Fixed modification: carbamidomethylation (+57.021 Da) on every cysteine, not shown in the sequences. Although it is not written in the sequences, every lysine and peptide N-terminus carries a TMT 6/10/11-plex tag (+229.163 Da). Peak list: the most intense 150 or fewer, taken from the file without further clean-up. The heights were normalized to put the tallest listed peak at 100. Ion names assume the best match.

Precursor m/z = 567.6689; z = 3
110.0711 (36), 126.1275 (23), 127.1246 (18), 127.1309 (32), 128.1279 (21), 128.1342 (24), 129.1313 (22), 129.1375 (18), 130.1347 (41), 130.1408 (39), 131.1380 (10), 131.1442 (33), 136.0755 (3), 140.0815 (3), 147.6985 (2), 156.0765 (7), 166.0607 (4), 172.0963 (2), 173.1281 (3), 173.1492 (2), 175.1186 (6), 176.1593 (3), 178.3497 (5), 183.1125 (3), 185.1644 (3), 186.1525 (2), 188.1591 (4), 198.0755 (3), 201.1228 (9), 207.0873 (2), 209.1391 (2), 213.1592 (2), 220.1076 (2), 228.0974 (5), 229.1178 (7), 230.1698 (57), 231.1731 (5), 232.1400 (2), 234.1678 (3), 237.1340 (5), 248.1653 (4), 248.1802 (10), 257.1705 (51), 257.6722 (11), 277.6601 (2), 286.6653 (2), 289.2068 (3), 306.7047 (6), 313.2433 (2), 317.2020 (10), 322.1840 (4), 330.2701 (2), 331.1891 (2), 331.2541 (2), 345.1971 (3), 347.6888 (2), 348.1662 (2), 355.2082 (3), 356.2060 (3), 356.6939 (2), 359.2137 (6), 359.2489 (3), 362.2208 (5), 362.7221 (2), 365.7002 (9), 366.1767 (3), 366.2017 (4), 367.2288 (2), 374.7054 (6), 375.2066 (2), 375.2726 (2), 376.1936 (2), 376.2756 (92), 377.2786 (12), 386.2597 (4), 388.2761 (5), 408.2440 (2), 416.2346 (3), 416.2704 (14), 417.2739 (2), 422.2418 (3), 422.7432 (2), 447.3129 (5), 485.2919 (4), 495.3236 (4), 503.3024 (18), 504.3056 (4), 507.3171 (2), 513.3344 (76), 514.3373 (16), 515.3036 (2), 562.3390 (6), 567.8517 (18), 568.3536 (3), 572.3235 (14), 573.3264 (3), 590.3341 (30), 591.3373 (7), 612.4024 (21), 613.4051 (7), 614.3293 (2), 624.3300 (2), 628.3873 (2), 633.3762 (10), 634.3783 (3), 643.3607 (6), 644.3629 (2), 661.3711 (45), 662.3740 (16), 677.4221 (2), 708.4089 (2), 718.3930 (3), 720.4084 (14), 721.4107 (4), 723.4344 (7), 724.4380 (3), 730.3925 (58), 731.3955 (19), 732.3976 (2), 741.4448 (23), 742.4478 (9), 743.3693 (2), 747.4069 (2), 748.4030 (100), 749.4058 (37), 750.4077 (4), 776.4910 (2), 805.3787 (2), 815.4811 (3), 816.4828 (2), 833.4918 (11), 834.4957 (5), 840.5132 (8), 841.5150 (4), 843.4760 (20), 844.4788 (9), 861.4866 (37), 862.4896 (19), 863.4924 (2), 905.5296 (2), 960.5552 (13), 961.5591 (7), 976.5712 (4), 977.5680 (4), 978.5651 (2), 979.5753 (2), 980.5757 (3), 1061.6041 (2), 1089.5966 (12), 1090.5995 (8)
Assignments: y1 (376.2756) | y2 (513.3344) | y2^2 (257.1705) | y3 (612.4024) | y3^2 (306.7047) | y4 (741.4448) | y5 (840.5132) | b1 (317.2020) | b2 (416.2704) | b3 (503.3024) | b4 (590.3341) | b5 (661.3711) | b6 (748.4030) | b7 (861.4866) | b8 (960.5552) | b9 (1089.5966) | y1-NH3 (359.2489) | y2-H2O (495.3236) | y4-H2O (723.4344) | y4-H2O^2 (362.2208) | b3-H2O (485.2919) | b4-H2O (572.3235) | b6-H2O (730.3925) | b7-H2O (843.4760) | a1 (289.2068) | a2 (388.2761) | a4 (562.3390) | a5 (633.3762) | a6 (720.4084) | a7 (833.4918) | a9 (1061.6041) | int. SL-CO (173.1281) | int. SL-H2O (183.1125) | int. LV-CO (185.1644) | int. SL (201.1228) | int. VH-CO (209.1391) | int. LV (213.1592) | int. VE (229.1178) | int. VH (237.1340) | int. EVH-H2O (348.1662) | int. EVH (366.1767) | imm(H) (110.0711) | tag ion (230.1698) | tag reporter (126.1275) | tag reporter (127.1246) | tag reporter (127.1309) | tag reporter (128.1279) | tag reporter (128.1342) | tag reporter (129.1313) | tag reporter (129.1375) | tag reporter (130.1347) | tag reporter (130.1408) | tag reporter (131.1380) | tag reporter (131.1442) | tag ion isotope (231.1731) | y2^2 isotope (257.6722) | y4-H2O^2 isotope (362.7221) | y1 isotope (377.2786) | b2 isotope (417.2739) | b3 isotope (504.3056) | y2 isotope (514.3373) | b4-H2O isotope (573.3264) | b4 isotope (591.3373) | y3 isotope (613.4051) | a5 isotope (634.3783) | b5 isotope (662.3740) | a6 isotope (721.4107) | y4-H2O isotope (724.4380) | b6-H2O isotope (731.3955) | b6-H2O 2nd isotope (732.3976) | y4 isotope (742.4478) | b6 isotope (749.4058) | b6 2nd isotope (750.4077) | a7 isotope (834.4957) | y5 isotope (841.5150) | b7-H2O isotope (844.4788) | b7 isotope (862.4896) | b7 2nd isotope (863.4924) | b8 isotope (961.5591) | b9 isotope (1090.5995)
Interpretation: SVSSASLVEVHK
Conf.: confident, 99%
Modifications: only the fixed ones
Molecular formula: C69[13C]8H131N17[15N]2O23
Mass error: -1.5 ppm
Share of listed intensity explained: 86%
Bond coverage: 11 of 11
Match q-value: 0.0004
Source protein: Heat shock 70 kDa protein 4 (HSPA4, P34932)
Order not shown by the fragments: none

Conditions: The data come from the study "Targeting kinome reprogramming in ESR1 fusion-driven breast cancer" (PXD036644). Organisms in this study: Homo sapiens and Mus musculus. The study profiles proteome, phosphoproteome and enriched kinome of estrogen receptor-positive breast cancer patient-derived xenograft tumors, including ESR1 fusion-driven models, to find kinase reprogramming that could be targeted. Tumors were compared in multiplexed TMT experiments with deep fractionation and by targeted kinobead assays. Conditions of this sample: material: patient-derived xenograft tumor; clinical group: ER-positive breast cancer; fraction: 04. The peptides come from proteins digested with trypsin. Fragment spectra were generated by HCD and measured on LTQ Orbitrap.